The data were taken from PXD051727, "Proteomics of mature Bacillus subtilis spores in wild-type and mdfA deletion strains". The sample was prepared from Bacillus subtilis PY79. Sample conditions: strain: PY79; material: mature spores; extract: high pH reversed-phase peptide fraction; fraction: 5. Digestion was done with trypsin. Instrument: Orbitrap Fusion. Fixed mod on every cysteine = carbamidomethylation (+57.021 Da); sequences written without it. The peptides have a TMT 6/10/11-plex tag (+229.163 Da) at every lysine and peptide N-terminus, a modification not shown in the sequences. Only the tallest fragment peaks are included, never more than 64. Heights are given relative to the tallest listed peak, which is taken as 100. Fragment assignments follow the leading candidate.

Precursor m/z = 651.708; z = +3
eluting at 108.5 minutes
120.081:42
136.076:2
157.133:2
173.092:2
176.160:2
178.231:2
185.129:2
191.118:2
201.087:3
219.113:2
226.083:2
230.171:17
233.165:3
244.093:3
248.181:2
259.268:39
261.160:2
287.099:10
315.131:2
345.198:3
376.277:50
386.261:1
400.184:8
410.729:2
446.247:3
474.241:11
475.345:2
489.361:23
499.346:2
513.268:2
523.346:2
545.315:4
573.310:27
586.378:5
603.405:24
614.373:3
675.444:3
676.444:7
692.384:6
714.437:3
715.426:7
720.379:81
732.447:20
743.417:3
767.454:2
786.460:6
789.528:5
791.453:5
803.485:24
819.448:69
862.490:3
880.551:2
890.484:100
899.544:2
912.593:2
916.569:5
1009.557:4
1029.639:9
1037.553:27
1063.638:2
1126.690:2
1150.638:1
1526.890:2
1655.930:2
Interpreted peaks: 376.28 (y1 +K), 489.36 (y2 +L), 603.41 (y3 +N), 732.45 (y4 +E), 803.49 (y5 +A), 916.57 (y6 +L), 1063.64 (y7 +F), 345.20 (b1 +D), 474.24 (b2 +E), 573.31 (b3 +V), 720.38 (b4 +F), 819.45 (b5 +V), 890.48 (b6 +A), 1037.55 (b7 +F), 1150.64 (b8 +L), 586.38 (y3-NH3), 714.44 (y4-H2O), 715.43 (y4-NH3), 786.46 (y5-NH3), 899.54 (y6-NH3), 446.25 (a2), 545.32 (a3), 692.38 (a4), 791.45 (a5), 862.49 (a6), 1009.56 (a7), 157.13 (internal LA-CO), 173.09 (internal AE-CO), 185.13 (internal LA), 191.12 (internal AF-CO), 201.09 (internal AE), 219.11 (internal AF), 226.08 (internal EN-H2O), 233.17 (internal FL-CO), 244.09 (internal EN), 261.16 (internal FL), 315.13 (internal AEN), 120.08 (F immonium), 230.17 (intact tag)
Top candidate: DEVFVAFLAENLK
P(correct): 99%
Formula: C86[13C]8H147N17[15N]2O25
Calculated monoisotopic mass: 1952.1025 Da
Matched intensity: 84%
Cleavages seen: 12 of 12
Source protein: Oligoribonuclease NrnB (nrnB, O31824)
Species: Bacillus subtilis
Observed mass: 1952.102 Da
Stretches of unproven order: none